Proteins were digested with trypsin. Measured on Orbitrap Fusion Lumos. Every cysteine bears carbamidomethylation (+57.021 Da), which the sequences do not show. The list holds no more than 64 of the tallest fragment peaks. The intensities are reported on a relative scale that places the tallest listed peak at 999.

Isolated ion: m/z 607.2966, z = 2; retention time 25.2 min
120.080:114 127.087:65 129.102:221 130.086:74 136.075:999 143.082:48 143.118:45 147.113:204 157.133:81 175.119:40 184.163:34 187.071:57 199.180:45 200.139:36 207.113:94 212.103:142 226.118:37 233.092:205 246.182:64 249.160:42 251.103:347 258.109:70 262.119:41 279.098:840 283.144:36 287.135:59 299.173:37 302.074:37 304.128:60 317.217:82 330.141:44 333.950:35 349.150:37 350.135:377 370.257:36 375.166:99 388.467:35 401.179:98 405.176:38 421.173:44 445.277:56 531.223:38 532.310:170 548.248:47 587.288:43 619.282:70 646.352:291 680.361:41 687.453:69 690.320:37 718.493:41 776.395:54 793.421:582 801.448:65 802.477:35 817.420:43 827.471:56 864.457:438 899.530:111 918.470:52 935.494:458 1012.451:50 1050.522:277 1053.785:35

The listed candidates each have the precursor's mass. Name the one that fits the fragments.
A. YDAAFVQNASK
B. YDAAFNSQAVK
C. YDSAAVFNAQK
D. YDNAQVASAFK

Choose B, YDAAFNSQAVK. How many b and y ions match? 9 for A, 13 for B, 4 for C and 4 for D.

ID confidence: 99%
Peak identities: {"immonium Y": 136.075, "b2": 279.098, "y7": 793.421, "y9": 935.494, "y8": 864.457, "b3": 350.135, "a2": 251.103, "y6": 646.352, "y10": 1050.522, "y1-H2O": 129.102, "y1": 147.113, "y5": 532.310, "immonium F": 120.080, "internal NSQA": 401.179, "y3": 317.217, "y1-NH3": 130.086, "internal DAA": 258.109, "y2": 246.182, "internal SQA": 287.135, "internal DA": 187.071, "y4": 445.277, "y7-NH3": 776.395, "y9-NH3": 918.470, "internal AA": 143.082, "internal NSQ": 330.141, "b4": 421.173, "internal FN": 262.119, "internal DAAF": 405.176, "internal FNS": 349.150, "internal QAV": 299.173}